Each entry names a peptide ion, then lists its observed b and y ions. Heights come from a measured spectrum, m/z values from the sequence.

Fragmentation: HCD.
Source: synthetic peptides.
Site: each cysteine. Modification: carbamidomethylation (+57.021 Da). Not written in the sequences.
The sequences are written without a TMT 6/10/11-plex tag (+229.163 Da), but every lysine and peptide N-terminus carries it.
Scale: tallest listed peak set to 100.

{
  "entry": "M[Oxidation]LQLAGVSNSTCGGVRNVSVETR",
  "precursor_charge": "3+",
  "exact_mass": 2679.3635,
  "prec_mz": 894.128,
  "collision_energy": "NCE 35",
  "mz": [175.119, 276.167, 377.206, 405.209, 490.290, 504.278, 587.320, 591.310, 618.348, 690.378, 731.432, 761.376, 802.469, 804.421, 818.397, 859.491, 861.913, 939.958, 958.559, 975.477, 1032.019, 1096.048, 1152.590],
  "rel": [32, 100, 12, 4, 4, 4, 4, 8, 8, 4, 8, 4, 8, 12, 4, 20, 8, 20, 4, 24, 16, 16, 24],
  "ion": ["y1", "y2", "b1", "y3", "b2", "y4", "y11²⁺", "y5", "b3", "y6", "b4", "y14²⁺", "b5", "y7", "y15²⁺", "b6", "y16²⁺", "y18²⁺", "b7", "y19²⁺", "y20²⁺", "y21²⁺", "y22²⁺"]
}

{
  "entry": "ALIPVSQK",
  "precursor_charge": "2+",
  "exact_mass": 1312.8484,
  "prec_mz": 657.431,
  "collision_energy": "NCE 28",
  "mz": [301.207, 376.276, 394.247, 414.291, 450.789, 504.334, 527.375, 591.366, 690.435, 723.497, 787.488, 810.529, 900.572, 938.587, 1013.656],
  "rel": [18, 7, 4, 44, 1, 4, 87, 10, 3, 5, 100, 2, 10, 1, 6],
  "ion": ["b1", "y1", "y5²⁺", "b2", "y6²⁺", "y2", "b3", "y3", "y4", "b5", "y5", "b6", "y6", "b7", "y7"]
}

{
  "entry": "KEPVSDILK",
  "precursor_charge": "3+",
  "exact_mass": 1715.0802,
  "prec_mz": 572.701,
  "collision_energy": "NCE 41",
  "mz": [294.218, 358.739, 359.239, 376.276, 407.265, 456.800, 489.360, 500.316, 500.816, 557.829, 587.428, 602.444, 670.913, 716.471, 717.471, 804.503, 813.523, 903.571, 912.592, 999.624, 1000.624, 1114.651, 1129.667, 1227.735, 1340.819],
  "rel": [10, 34, 8, 36, 22, 14, 30, 6, 2, 100, 11, 28, 4, 11, 11, 22, 2, 2, 2, 2, 17, 15, 4, 3, 1],
  "ion": ["b1²⁺", "b2²⁺", "y4²⁺", "y1", "b3²⁺", "b4²⁺", "y2", "b5²⁺", "y7²⁺", "b6²⁺", "b1", "y3", "b8²⁺", "b2", "y4", "y5", "b3", "y6", "b4", "b5", "y7", "b6", "y8", "b7", "b8"]
}